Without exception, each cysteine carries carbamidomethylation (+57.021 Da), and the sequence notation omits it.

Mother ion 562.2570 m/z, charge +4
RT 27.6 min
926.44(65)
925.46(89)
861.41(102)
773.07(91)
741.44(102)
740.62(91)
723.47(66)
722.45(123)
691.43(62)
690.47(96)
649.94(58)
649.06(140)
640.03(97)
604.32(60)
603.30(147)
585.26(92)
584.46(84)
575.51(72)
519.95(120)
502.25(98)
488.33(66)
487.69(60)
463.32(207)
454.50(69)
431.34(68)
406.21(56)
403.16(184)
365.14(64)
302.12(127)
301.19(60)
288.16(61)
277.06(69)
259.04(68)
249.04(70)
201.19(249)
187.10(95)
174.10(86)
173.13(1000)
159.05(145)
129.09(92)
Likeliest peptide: TVTGEDVTM(+15.99)EELGGAHTHM(+15.99)AK (almost certain)
Monoisotopic mass: 2244.9991 Da
Precursor error: -0.1 ppm
Matched intensity: 62%
Backbone bonds with an ion: 9 of 20
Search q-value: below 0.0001
Protein match: Propionyl-CoA carboxylase beta chain (MSMEG_1813, A0QTE7)
Protein positions: 217-237
Precursor neutral mass: 2244.999 Da
Fragment ions:
* 129.09 = y1-H2O
* 173.13 = a2
* 201.19 = b2
* 365.14 = y3
* 406.21 = y7++
* 463.32 = y9++
* 488.33 = b5
* 502.25 = y4
* 519.95 = y10++
* 575.51 = y11-H2O++
* 584.46 = y11++
* 585.26 = b6-H2O or y5-H2O
* 603.30 = y5 or b6
* 640.03 = y12-H2O++
* 649.06 = y12++ or y18+++
* 722.45 = y13++ or y6-H2O
* 773.07 = y14++
* 925.46 = y9
* 926.44 = y9 isotope

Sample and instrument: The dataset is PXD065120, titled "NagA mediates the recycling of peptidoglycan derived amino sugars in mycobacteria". Biological source: Mycolicibacterium smegmatis. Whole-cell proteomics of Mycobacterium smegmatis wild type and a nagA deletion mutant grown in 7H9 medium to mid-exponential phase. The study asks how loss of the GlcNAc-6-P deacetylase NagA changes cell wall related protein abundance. Experimental condition: material: whole cells; medium: Middlebrook 7H9; time: mid-exponential phase (OD600 0.8); genotype: nagA deletion mutant. Proteolytic enzyme: trypsin. The instrument in this experiment was Orbitrap Fusion. Fragment m/z values are accurate only to about 0.5.